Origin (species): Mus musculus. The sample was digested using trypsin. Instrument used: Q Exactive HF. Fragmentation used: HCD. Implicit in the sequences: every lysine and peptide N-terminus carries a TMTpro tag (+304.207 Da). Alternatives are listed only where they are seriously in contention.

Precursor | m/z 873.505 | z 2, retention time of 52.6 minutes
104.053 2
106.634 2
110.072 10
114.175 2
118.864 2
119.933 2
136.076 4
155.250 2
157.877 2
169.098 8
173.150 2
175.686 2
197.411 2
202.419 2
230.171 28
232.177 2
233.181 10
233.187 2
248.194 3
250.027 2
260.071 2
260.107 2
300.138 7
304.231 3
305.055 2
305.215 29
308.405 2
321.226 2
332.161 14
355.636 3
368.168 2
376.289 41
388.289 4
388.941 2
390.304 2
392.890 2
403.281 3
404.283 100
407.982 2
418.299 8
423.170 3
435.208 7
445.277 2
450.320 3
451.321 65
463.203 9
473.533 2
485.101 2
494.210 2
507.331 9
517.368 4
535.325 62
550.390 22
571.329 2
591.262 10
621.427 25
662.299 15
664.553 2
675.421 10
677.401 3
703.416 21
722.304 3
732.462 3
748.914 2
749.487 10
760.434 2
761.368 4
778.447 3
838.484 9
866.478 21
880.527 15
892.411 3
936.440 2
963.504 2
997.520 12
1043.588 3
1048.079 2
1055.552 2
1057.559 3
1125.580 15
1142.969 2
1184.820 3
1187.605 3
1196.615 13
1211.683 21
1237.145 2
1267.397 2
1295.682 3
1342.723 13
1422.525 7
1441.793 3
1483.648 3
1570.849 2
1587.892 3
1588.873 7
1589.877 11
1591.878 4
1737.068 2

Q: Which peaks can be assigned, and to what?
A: {"451.321": "y(1) +K", "550.390": "y(2) +V", "621.427": "y(3) +A", "749.487": "y(4) +Q", "880.527": "y(5) +M", "1043.588": "y(6) +Y", "1211.683": "y(8) +PA", "1342.723": "y(9) +M", "404.283": "b(1) +V", "535.325": "b(2) +M", "703.416": "b(4) +PA", "866.478": "b(5) +Y", "997.520": "b(6) +M", "1125.580": "b(7) +Q", "1196.615": "b(8) +A", "1295.682": "b(9) +V", "732.462": "y(4)-NH3", "376.289": "a(1)", "507.331": "a(2)", "675.421": "a(4)", "838.484": "a(5)", "169.098": "internal PA", "260.107": "internal MQ", "300.138": "internal MPA", "332.161": "internal PAY", "423.170": "internal YMQ", "463.203": "internal MPAY", "494.210": "internal AYMQ", "591.262": "internal PAYMQ", "662.299": "internal PAYMQA", "104.053": "immonium M", "136.076": "immonium Y", "305.215": "whole tag"}

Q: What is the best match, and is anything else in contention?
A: VMPAYMQAVK 99%

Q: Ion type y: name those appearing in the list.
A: y1, y2, y3, y4, y5, y6, y8 and y9.

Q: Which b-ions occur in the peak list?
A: b1, b2, b4, b5, b6, b7, b8 and b9.

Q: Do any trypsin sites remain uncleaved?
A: It has none.